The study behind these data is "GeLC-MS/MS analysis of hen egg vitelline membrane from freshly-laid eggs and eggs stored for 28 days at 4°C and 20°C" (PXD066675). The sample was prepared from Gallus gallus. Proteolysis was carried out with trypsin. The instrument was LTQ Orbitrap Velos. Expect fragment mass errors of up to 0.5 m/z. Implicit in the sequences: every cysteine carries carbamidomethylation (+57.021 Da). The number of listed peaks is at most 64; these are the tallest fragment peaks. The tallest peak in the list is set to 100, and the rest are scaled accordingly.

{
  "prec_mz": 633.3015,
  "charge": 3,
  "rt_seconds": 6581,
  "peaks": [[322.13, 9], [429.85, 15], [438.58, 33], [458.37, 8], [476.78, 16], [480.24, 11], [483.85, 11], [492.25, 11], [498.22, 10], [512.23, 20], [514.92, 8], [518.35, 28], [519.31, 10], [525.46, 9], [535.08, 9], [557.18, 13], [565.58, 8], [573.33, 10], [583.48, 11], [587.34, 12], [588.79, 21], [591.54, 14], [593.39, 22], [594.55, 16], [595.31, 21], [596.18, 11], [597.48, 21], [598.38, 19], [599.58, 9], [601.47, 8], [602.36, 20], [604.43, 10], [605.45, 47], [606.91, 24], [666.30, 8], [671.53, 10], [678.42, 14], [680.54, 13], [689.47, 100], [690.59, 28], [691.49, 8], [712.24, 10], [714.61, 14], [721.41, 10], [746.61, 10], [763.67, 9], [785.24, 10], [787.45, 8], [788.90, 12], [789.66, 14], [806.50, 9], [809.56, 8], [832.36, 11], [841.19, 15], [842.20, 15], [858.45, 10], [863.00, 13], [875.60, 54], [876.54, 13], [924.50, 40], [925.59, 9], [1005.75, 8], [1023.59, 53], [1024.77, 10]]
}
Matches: {"CGYVLSEDVWGNPVFR": 0.99}
Intensity explained: 45%; Cleavages seen: 8 of 15; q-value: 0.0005; Observed mass: 1896.883 Da
Fragment assignments:
mz,ion
438.58,y(7)++
480.24,b(4)+
518.35,y(4)+
519.31,y(4)+ iso1
593.39,b(5)+
605.45,b(10)++
689.47,y(6)+
690.59,y(6)+ iso1
788.90,b(14)++
841.19,y(14)++
875.60,y(7)+
876.54,y(7)+ iso1
924.50,b(8)+
925.59,b(8)+ iso1
1023.59,b(9)+
1024.77,b(9)+ iso1